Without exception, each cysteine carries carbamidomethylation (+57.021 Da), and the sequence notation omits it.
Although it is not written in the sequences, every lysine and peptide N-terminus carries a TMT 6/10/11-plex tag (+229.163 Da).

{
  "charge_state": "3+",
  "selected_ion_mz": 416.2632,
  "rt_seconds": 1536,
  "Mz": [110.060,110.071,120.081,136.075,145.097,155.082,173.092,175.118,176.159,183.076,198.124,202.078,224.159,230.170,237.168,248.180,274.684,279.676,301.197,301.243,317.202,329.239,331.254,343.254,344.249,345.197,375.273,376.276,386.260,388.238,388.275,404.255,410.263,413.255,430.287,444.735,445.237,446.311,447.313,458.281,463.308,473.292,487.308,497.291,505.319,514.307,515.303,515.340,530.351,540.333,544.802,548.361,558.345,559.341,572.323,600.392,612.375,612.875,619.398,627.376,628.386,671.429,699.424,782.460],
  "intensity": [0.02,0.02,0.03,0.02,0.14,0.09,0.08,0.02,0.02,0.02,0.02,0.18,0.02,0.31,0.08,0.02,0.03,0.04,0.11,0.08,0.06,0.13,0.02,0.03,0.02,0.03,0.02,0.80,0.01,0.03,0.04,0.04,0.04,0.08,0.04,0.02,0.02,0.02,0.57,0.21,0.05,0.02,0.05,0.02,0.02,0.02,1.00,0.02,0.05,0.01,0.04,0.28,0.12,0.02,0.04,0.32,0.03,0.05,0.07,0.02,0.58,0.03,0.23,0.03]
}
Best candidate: VEGLATAK
Estimated confidence: 99%
PTMs: only the fixed ones; Molecular formula: C50[13C]8H101N11[15N]2O16; Intensity explained: 79%; Cleavages seen: 7 of 7; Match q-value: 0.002; Protein: Small ribosomal subunit protein bS16 (rpsP, A0A1Z3W3Z2); Position in protein: 118-125; Measured neutral mass: 1245.768 Da; Stretches of unproven order: none
Annotation: internal AT-CO at 145.097 | internal AT-H2O at 155.082 | internal AT at 173.092 | y2^2 at 224.159 | tag ion at 230.170 | y3^2 at 274.684 | y4-H2O^2 at 301.197 | a1 at 301.243 | b1 at 329.239 | y1 at 376.276 | p-H2O^3 at 410.263 | a2 at 430.287 | y2 at 447.313 | b2 at 458.281 | a3 at 487.308 | b3-H2O at 497.291 | b3 at 515.303 | y3-H2O at 530.351 | y3 at 548.361 | a4 at 600.392 | y4 at 619.398 | b4 at 628.386 | a5 at 671.429 | b5 at 699.424 | b6-H2O at 782.460

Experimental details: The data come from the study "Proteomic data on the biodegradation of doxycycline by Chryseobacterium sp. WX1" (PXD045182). Organism(s): Chryseobacterium sp. P567. Experimental condition: strain: WX1; material: cells; time: 24 h; medium: doxycycline degradation medium. Proteolysis was carried out with trypsin. Mass spectrometer: Orbitrap Exploris 480. Fragmentation method: HCD.